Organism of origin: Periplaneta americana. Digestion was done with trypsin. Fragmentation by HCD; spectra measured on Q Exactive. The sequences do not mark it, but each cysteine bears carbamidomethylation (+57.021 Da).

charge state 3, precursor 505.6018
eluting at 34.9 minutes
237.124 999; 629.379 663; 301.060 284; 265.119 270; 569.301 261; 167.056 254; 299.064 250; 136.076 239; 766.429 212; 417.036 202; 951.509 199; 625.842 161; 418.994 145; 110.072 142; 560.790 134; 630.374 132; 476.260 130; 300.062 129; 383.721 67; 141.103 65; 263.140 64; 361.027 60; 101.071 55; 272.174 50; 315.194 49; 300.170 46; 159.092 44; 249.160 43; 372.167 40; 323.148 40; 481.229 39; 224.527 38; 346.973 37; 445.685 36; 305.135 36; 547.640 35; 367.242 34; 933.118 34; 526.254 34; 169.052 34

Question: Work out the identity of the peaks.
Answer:
263.140: y2 +PF
629.379: y5 +PIR
315.194: y5^2
766.429: y6 +H
383.721: y6^2
951.509: y8 +GQ
476.260: y8^2
569.301: y9^2 +W
625.842: y10^2 +L
265.119: b2 +TY
560.790: y9-17^2
237.124: a2
272.174: internal LW-28
300.170: internal LW
323.148: internal GQH
367.242: internal PIR
372.167: internal WGQ
101.071: Q immonium
110.072: H immonium
136.076: Y immonium
159.092: W immonium

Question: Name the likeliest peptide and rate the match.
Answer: TYLWGQHPIRPF
How sure: firm

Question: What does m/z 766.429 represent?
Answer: m/z 766.429, ion y6, the last 6 residues (HPIRPF), charge 1+.

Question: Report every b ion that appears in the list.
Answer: b2.